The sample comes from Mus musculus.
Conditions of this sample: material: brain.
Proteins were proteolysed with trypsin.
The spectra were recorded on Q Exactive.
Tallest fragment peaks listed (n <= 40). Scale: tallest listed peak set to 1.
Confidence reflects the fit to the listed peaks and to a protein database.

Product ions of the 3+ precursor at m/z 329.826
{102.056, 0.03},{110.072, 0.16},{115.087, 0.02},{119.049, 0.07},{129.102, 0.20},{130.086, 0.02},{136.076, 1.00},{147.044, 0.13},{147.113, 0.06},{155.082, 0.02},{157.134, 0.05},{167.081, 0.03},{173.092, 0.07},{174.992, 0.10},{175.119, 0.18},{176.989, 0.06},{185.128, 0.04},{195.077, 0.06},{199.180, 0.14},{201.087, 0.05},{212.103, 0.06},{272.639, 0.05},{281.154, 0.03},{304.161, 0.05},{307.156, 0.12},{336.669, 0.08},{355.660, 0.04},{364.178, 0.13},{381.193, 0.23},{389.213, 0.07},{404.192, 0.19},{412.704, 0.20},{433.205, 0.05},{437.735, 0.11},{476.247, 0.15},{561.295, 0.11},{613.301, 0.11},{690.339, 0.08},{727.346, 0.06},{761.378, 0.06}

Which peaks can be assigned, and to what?
136.076 imm(Y) | 412.704 y7^2 | 404.192 y7-NH3^2 | 175.119 y1 | 110.072 imm(H) | 476.247 y4 | 364.178 y6^2 | 307.156 y5^2 | 613.301 y5 | 389.213 y3 | 212.103 internal PN | 727.346 y6 | 355.660 y6-NH3^2

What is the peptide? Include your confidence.
YPNHSVDR
Match confidence: 99%

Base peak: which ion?
Identity of m/z 136.076: imm(Y) - the immonium ion of tyrosine.